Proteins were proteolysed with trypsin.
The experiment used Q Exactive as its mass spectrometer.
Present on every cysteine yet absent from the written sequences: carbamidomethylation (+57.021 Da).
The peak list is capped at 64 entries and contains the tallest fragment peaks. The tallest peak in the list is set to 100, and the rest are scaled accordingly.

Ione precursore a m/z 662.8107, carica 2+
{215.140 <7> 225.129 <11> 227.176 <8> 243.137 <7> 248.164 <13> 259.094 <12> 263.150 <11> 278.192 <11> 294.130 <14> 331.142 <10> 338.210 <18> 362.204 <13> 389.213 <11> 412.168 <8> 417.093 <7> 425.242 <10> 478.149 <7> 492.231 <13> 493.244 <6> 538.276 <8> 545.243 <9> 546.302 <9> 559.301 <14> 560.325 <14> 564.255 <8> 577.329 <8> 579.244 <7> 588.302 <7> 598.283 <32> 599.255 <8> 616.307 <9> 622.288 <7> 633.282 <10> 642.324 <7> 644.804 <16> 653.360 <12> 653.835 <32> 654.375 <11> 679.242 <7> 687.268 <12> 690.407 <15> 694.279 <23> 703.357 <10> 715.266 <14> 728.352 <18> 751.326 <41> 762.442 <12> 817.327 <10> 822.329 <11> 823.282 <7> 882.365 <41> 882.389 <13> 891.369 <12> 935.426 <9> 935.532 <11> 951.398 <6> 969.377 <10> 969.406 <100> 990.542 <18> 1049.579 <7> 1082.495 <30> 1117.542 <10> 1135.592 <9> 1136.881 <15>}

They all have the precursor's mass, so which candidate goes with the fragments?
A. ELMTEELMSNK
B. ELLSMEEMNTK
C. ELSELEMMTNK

B, peptide ELLSMEEMNTK. A count of matched b and y ions gives 3 for A, 10 for B and 5 for C.

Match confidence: high, 99%
Ions assigned: {"a2": 215.140, "b2": 243.137, "y2": 248.164, "b3-18": 338.210, "y3": 362.204, "b4-18": 425.242, "y4": 493.244, "y10^2": 598.283, "y5": 622.288, "y6": 751.326, "y7": 882.365, "y8-18": 951.398, "y8": 969.406, "y9": 1082.495}